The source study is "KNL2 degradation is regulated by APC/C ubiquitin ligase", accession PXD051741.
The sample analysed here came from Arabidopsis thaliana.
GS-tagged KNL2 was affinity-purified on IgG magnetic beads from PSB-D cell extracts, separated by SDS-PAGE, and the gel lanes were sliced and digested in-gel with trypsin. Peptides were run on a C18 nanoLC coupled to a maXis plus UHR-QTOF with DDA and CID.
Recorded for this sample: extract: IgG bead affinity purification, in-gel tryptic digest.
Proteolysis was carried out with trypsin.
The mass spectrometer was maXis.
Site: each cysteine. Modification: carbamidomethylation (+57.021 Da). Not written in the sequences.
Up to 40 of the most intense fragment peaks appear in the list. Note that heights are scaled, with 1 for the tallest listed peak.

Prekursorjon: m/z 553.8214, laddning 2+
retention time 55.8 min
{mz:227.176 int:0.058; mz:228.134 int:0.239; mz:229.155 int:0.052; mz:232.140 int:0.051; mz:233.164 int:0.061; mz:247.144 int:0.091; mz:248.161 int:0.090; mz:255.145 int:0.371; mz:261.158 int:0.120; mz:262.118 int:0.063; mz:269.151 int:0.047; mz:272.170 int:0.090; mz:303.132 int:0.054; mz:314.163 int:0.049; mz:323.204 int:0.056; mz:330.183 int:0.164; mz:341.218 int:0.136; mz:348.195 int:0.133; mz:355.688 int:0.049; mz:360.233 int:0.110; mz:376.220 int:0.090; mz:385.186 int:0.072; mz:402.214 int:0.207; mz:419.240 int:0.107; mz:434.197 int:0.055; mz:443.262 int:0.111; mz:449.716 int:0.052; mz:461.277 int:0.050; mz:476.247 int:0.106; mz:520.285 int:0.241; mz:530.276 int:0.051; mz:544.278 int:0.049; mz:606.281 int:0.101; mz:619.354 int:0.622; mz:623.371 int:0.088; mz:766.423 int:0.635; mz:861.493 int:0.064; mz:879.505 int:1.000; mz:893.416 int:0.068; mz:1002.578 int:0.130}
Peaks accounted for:
m/z 879.505: y(7)
m/z 766.423: y(6)
m/z 619.354: y(5)
m/z 255.145: y(2)-NH3
m/z 520.285: y(4)
m/z 228.134: b(2)
m/z 402.214: y(3)-NH3
m/z 341.218: b(3)
m/z 261.158: int(LF)
m/z 419.240: y(3)
m/z 247.144: int(FV)
m/z 272.170: y(2)
m/z 861.493: y(7)-H2O
m/z 233.164: int(LF-CO)
m/z 227.176: int(IL)
m/z 323.204: b(3)-H2O
m/z 461.277: int(LFVT)
Possible sequences:
- NILFVTFPR, 0.99
Modified residues: none
Elemental formula: C54H83N13O12
Calculated mass: 1105.6284 Da
Matched intensity: 69%
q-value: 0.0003
Residues whose order the peaks leave open: N1-I2, P8-R9